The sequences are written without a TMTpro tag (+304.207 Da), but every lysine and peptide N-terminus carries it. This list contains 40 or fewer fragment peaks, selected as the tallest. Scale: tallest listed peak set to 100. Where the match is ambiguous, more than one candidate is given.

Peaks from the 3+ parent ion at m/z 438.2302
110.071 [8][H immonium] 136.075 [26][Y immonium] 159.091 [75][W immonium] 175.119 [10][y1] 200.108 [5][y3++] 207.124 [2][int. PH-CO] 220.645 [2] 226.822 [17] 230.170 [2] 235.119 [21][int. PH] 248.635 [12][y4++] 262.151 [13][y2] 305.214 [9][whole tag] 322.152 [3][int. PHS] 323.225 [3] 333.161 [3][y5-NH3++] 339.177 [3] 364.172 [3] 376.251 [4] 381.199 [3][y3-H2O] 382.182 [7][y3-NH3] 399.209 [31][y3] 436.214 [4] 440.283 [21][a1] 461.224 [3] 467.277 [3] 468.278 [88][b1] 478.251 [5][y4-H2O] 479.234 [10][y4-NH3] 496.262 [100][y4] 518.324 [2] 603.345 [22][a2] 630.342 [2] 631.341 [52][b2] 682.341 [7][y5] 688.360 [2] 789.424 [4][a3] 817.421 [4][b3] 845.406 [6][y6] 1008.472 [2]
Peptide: YYWPHSR
How sure: confident
Modifications: only the fixed ones | Formula: C57[13C]7H86N14[15N]2O14 | Matched intensity: 91% | Bonds covered: 6 of 6 | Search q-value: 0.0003 | Order taken from the database: none

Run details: Peptides were generated by digestion with trypsin. Instrument: Orbitrap Fusion Lumos.